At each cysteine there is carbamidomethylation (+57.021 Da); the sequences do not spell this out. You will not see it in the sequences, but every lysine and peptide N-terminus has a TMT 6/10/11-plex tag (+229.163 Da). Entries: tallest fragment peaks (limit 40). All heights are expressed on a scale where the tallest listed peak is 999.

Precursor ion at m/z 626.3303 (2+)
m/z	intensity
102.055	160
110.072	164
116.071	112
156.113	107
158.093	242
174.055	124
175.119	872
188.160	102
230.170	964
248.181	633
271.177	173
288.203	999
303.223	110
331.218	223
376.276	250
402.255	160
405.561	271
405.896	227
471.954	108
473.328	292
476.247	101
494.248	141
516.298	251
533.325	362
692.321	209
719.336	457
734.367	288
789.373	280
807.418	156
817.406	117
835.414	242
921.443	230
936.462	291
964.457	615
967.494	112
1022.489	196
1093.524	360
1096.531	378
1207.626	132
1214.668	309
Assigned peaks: 175.119 [y1], 288.203 [y2], 921.443 [y7], 331.218 [b1], 402.255 [b2], 516.298 [b3], 734.367 [b4], 835.414 [b5], 964.457 [b6], 158.093 [y1-17], 271.177 [y2-17], 719.336 [y5-17], 817.406 [b5-18], 303.223 [a1], 807.418 [a5], 936.462 [a6], 102.055 [immonium E], 230.170 [whole tag]
Putative IDs:
  TANW(diox)TEIR, probability 90%
PTMs: dioxidation on W4
Monoisotopic mass: 1250.6458 Da
Precursor error: +0.2 ppm
Bond coverage: 7 of 7
From protein: Glycine--tRNA ligase (glyQS, P67034)
Residues: 142-149
Protein's organism: Staphylococcus aureus
Stretches of unproven order: none

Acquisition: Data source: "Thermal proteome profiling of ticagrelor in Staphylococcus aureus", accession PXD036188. The sample was taken from Staphylococcus aureus. Experimental condition: tmt mix: ticagrelor doses and temperatures (2D thermal proteome profiling). Proteolysis: trypsin. The instrument was Q Exactive.